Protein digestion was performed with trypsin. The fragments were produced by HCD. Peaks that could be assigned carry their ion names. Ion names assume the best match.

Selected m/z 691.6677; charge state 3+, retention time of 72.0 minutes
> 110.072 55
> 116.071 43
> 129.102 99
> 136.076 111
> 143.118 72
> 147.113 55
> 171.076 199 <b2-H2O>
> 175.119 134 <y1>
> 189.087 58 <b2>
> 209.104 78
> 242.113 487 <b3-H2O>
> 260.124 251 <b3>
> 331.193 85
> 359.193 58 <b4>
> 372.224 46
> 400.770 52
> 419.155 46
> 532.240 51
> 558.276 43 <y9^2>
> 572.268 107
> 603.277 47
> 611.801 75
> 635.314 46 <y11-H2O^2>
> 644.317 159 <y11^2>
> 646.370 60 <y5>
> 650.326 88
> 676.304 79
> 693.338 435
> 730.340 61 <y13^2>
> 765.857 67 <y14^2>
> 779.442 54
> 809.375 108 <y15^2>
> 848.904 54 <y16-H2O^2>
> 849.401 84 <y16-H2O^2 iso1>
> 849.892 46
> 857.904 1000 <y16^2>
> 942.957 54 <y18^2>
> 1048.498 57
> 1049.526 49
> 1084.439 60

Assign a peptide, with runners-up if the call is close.
STAVPSAGDTAPEQDSVERR (99%)

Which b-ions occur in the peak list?
b2, b3 and b4.

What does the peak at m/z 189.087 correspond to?
That peak, m/z 189.087, is b2: the first 2 residues (ST), charge 1+.